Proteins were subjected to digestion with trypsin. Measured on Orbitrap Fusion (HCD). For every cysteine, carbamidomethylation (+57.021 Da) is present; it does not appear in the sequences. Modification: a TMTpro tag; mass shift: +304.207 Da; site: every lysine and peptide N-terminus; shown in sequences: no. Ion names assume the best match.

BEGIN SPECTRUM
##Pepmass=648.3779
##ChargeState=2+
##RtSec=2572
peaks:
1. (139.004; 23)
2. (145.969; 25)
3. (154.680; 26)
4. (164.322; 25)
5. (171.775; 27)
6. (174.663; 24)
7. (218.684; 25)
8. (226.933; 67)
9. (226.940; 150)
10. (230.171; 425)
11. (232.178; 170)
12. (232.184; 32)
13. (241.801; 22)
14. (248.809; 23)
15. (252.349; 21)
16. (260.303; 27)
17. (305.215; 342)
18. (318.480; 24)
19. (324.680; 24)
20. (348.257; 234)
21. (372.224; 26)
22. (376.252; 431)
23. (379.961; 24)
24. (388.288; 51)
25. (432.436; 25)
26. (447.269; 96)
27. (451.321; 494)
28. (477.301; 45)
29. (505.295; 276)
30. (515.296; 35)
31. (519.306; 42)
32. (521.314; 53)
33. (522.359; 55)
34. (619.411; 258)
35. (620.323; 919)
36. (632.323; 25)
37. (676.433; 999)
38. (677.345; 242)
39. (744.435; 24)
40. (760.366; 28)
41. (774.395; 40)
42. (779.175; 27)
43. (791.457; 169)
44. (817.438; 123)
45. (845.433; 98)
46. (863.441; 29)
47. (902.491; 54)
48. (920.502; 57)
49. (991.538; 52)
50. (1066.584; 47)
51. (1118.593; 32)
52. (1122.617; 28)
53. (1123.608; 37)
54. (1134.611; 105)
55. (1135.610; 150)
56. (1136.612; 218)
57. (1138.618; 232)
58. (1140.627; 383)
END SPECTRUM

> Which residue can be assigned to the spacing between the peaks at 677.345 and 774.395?
A residue mass of 97.053, that of proline (P), matches the observed gap of 97.050.

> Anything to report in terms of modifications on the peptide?
No, none to report.

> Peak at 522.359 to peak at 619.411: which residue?
Taking the difference yields 97.052, in agreement with proline (P), residue mass 97.053.

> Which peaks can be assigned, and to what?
{"451.32": "y1 +K", "522.36": "y2 +A", "619.41": "y3 +P", "676.43": "y4 +G", "791.46": "y5 +D", "920.50": "y6 +E", "376.25": "b1 +A", "505.30": "b2 +E", "620.32": "b3 +D", "677.35": "b4 +G", "774.40": "b5 +P", "845.43": "b6 +A", "902.49": "y6-H2O", "348.26": "a1", "477.30": "a2", "817.44": "a6", "305.22": "cleaved tag"}

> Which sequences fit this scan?
AEDGPAK
Chance of being right: 99%

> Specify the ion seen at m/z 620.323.
Assignment for m/z 620.323: b3, i.e. the first 3 residues (AED), charge 1+.

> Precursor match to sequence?
Expected m/z 648.3762; deviation +2.6 ppm.

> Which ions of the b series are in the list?
b1, b2, b3, b4, b5 and b6.

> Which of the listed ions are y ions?
y1, y2, y3, y4, y5 and y6.